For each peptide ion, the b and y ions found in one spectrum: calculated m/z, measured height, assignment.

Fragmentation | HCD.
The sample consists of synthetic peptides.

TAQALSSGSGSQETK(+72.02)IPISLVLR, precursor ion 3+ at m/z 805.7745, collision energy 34
173.092 2 b2
175.119 8 y1
288.203 3 y2
301.151 5 b3
372.188 6 b4
387.271 3 y3
399.266 8 y7^2+
455.808 1 y8^2+
485.272 4 b5
500.355 2 y4
587.388 14 y5
700.472 4 y6
797.524 100 y7
803.389 1 b9
910.608 16 y8
1110.724 8 y9
1204.544 3 b13
1211.772 6 y10
1305.592 2 b14
1340.815 3 y11

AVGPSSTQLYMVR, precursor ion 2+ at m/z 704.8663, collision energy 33
171.113 58 b2
175.119 89 y1
228.134 28 b3
274.187 14 y2
325.187 7 b4
405.221 21 y6^2+
405.228 21 y3
568.291 58 y4
591.303 36 y10^2+
619.814 11 y11^2+
669.348 6 y12^2+
681.375 44 y5
728.357 7 b8
809.434 56 y6
910.482 63 y7
997.514 96 y8
1084.546 100 y9
1181.598 29 y10
1238.620 82 y11

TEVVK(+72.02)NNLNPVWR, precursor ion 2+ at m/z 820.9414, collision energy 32
175.119 65 y1
231.098 100 b2
330.166 76 b3
361.198 23 y2
372.200 10 b6^2+
429.234 18 b4
460.267 3 y3
557.319 92 y4
629.350 22 b5
656.362 19 y10^2+
671.362 28 y5
784.446 16 y6
857.436 10 b7
970.520 7 b8
1012.532 59 y8
1084.563 1 b9
1212.648 50 y9
1311.717 25 y10

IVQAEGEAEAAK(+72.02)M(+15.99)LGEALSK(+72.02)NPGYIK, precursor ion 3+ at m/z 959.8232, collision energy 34
147.113 64 y1
213.160 41 b2
260.197 36 y2
341.218 29 b3
577.334 100 y5
691.377 30 y6
891.493 37 y7
978.525 35 y8
1348.711 50 y12

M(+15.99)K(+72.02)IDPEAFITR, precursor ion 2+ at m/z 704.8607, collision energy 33
175.119 7 y1
276.167 3 y2
348.159 28 b2
389.251 3 y3
417.229 2 y7^2+
461.243 15 b3
536.319 4 y4
576.270 5 b4
607.356 11 y5
673.323 1 b5
736.399 3 y6
833.452 100 y7
948.479 43 y8
1061.563 32 y9
1261.679 3 y10